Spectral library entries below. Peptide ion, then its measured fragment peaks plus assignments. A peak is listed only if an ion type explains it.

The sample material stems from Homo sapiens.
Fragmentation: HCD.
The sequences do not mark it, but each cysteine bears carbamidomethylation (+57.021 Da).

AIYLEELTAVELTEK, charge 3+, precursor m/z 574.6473
BEGIN PEAKS
129.102 | 13 (y1-H2O)
130.087 | 4 (y1-NH3)
136.076 | 57 (imm. Y)
143.118 | 11 (internal AV-CO)
145.098 | 14 (internal TA-CO)
147.113 | 14 (y1)
157.134 | 100 (a2)
171.113 | 8 (internal AV)
173.093 | 11 (internal TA)
185.129 | 31 (b2)
197.129 | 9 (internal LT-H2O)
201.124 | 3 (internal VE-CO)
213.088 | 2 (internal TE-H2O)
215.139 | 11 (internal LT)
225.124 | 3 (internal LE-H2O)
229.119 | 9 (internal VE)
231.098 | 4 (internal TE)
241.083 | 4 (internal EE-H2O)
243.135 | 16 (internal LE)
249.161 | 51 (internal IY-CO)
258.145 | 10 (y2-H2O)
259.092 | 12 (internal EE)
272.162 | 3 (internal TAV)
276.156 | 10 (y2)
277.155 | 25 (internal IY)
300.157 | 7 (internal AVE)
326.172 | 13 (internal ELT-H2O)
342.203 | 3 (internal VEL)
344.182 | 3 (internal ELT)
348.193 | 24 (b3)
354.167 | 4 (internal LEE-H2O)
359.704 | 4 (y6^2)
372.177 | 20 (internal LEE)
377.204 | 32 (y3)
406.198 | 14 (internal YLE)
413.242 | 2 (internal AVEL)
461.276 | 7 (b4)
472.278 | 4 (y4-H2O)
490.289 | 38 (y4)
535.241 | 16 (internal YLEE)
590.318 | 10 (b5)
601.318 | 13 (y5-H2O)
619.332 | 67 (y5)
718.399 | 79 (y6)
789.437 | 67 (y7)
890.485 | 55 (y8)
915.481 | 4 (b8-H2O)
985.566 | 7 (y9-H2O)
1114.607 | 4 (y10-H2O)
1132.604 | 8 (y10)
1243.641 | 4 (y11-H2O)
1261.659 | 13 (y11)
END PEAKS
Certainty: confident